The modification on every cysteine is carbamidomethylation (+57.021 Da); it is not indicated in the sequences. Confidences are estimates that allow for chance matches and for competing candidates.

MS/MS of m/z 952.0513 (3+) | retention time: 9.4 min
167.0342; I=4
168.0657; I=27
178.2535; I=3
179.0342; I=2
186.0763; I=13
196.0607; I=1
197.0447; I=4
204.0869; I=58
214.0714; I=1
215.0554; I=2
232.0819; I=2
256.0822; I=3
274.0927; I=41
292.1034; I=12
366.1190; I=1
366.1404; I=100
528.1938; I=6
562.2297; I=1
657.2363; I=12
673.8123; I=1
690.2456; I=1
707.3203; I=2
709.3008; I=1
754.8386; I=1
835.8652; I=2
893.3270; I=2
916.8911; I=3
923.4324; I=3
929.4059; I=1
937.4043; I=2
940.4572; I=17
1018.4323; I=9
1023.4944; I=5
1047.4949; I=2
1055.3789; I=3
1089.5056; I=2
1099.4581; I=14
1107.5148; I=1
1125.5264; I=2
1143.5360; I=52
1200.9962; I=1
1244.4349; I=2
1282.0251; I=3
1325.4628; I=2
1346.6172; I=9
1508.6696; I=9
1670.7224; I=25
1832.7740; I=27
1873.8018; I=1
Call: unidentified
Neutral mass: 2853.132 Da

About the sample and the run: In terms of species, the sample is from Homo sapiens. Protease used: trypsin. Instrument: Orbitrap Fusion Lumos (fragmentation by HCD).